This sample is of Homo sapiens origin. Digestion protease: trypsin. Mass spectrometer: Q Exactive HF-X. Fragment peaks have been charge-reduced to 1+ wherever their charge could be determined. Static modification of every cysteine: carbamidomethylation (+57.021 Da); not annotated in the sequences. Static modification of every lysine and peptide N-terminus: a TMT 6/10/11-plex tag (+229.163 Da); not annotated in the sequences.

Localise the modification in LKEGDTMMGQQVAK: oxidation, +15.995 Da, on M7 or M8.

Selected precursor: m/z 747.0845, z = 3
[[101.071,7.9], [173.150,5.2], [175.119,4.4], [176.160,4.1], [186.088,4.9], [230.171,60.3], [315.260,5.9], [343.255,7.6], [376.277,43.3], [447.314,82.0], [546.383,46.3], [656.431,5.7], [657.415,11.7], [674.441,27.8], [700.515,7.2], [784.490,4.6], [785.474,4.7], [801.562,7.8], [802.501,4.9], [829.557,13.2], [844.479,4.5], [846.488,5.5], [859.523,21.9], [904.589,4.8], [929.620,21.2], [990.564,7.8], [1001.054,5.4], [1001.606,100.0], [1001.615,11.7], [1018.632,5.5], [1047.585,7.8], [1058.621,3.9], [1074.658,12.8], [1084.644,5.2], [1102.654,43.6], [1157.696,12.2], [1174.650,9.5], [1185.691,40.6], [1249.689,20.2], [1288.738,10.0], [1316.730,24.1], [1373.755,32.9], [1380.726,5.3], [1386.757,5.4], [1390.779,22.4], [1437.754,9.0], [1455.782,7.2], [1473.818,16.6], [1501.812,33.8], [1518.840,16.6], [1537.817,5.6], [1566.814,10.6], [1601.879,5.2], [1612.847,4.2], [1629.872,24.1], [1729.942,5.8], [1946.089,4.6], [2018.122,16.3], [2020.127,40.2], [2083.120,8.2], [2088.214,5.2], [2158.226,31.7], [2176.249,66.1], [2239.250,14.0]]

Looking at y7 at 990.564 and b7 at 1249.689, the match is with M7, not with M8. The modified residue is M7: LKEGDTM(+15.99)MGQQVAK.

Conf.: almost certain, 99%
Labelled peaks:
ion	m/z
immonium Q	101.07
internal GQ	186.09
tag ion	230.17
a1	315.26
b1	343.26
y1	376.28
y2	447.31
y3	546.38
y4-H2O	656.43
y4-NH3	657.42
y4	674.44
b2	700.52
y5-NH3	785.47
a3	801.56
y5	802.50
b3	829.56
y6	859.52
y7	990.56
b5	1001.61
a6	1074.66
b6-H2O	1084.64
b6	1102.65
y9-CH4SO	1174.65
b7-CH4SO	1185.69
b7	1249.69
b8-CH4SO	1316.73
b9-CH4SO	1373.76
b8	1380.73
b9	1437.75
b10-CH4SO	1501.81
b11-CH4SO	1629.87
prec	2239.25